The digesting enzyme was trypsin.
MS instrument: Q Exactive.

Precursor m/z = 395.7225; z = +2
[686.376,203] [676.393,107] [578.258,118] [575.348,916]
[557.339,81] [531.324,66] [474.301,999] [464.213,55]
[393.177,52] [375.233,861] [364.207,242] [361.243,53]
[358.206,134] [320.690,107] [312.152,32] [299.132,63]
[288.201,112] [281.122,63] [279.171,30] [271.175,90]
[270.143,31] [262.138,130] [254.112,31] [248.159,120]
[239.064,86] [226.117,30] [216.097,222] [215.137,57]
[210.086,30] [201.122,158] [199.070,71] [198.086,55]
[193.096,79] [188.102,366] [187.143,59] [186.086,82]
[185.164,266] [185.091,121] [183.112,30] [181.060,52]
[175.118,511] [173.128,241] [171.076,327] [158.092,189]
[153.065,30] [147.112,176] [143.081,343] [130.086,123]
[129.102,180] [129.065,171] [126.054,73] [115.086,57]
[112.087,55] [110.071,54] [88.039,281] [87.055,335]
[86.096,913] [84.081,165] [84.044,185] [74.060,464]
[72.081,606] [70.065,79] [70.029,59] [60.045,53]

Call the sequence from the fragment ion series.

For the precursor at m/z 395.7225 in charge state 2+, the neutral mass is 789.430 Da.

y ions, from the C-terminus, starting at water plus a proton (19.018):
y1 175.118: +156.100 = R
y2 288.201: +113.083 = L/I
y3 375.233: +87.032 = S
y4 474.301: +99.068 = V
y5 575.348: +101.047 = T
y6 676.393: +101.045 = T
Gap from the last y ion to MH+: 114.04 = N

Matched to NTTVSLR, 789.434 Da calc. Telling L from I takes more than these masses.

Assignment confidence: 99%
Labelled peaks: 175.12: y1 | 288.20: y2 | 375.23: y3 | 474.30: y4 | 575.35: y5 | 676.39: y6 | 216.10: b2 | 158.09: y1-NH3 | 271.18: y2-NH3 | 358.21: y3-NH3 | 557.34: y5-H2O | 279.17: y5-H2O²⁺ | 198.09: b2-H2O | 199.07: b2-NH3 | 299.13: b3-H2O | 87.06: a1 | 188.10: a2 | 173.13: internal-TV-CO | 183.11: internal-TV-H2O | 201.12: internal-TV | 60.05: Imm-S | 72.08: Imm-V | 74.06: Imm-T | 86.10: Imm-L/I | 112.09: Imm-R-NH3